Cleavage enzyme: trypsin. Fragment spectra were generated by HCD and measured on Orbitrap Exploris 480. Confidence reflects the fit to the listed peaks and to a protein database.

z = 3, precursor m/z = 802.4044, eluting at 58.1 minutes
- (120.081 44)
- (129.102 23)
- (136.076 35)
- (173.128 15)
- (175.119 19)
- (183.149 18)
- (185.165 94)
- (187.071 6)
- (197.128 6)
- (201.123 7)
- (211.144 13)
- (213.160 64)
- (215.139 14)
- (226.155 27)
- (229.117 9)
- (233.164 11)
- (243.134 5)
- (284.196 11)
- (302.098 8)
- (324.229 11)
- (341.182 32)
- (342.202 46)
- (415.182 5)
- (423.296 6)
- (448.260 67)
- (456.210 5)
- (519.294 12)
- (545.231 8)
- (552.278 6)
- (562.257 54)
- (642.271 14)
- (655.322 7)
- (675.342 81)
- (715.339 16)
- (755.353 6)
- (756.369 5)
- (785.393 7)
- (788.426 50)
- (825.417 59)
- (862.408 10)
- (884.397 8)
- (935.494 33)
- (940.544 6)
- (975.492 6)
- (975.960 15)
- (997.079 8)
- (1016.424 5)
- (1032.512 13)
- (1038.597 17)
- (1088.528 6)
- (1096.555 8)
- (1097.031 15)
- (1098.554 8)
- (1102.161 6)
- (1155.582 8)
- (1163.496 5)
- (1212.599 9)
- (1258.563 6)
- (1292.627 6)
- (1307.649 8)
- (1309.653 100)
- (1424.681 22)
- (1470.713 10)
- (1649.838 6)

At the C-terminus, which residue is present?
That is arginine (R).

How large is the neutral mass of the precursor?
First m/z − 1.00728, then × 3: 2404.191 Da.

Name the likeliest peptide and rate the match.
LVEIGEDPKDPGGYFIINGSER 99%

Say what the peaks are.
* 120.081 = Imm-F
* 136.076 = Imm-Y
* 175.119 = y1
* 185.165 = a2
* 187.071 = GE internal
* 201.123 = VE-28 internal
* 213.160 = b2
* 215.139 = EI-28 internal
* 226.155 = PK internal
* 229.117 = VE internal
* 243.134 = EI internal
* 302.098 = GED internal
* 341.182 = DPK internal
* 342.202 = b3
* 415.182 = IGED internal
* 456.210 = DPKD internal
* 545.231 = y5-17
* 552.278 = PKDPGG internal
* 562.257 = y5
* 675.342 = y6
* 788.426 = y7
* 825.417 = y15^2
* 935.494 = y8
* 975.960 = y18^2
* 1032.512 = y19^2
* 1096.555 = b10
* 1097.031 = y20^2
* 1098.554 = y9
* 1155.582 = y10
* 1212.599 = y11
* 1292.627 = y12-17
* 1307.649 = b13
* 1309.653 = y12
* 1424.681 = y13
* 1470.713 = b14
* 1649.838 = y15

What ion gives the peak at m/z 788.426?
Peak at m/z 788.426, assigned y7: the last 7 residues (IINGSER), charge 1+.

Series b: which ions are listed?
b2, b3, b10, b13 and b14.

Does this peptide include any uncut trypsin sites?
Cleavage was missed after K9, for a total of 1.

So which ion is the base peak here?
The ion y12 accounts for m/z 1309.653: the last 12 residues (PGGYFIINGSER), charge 1+.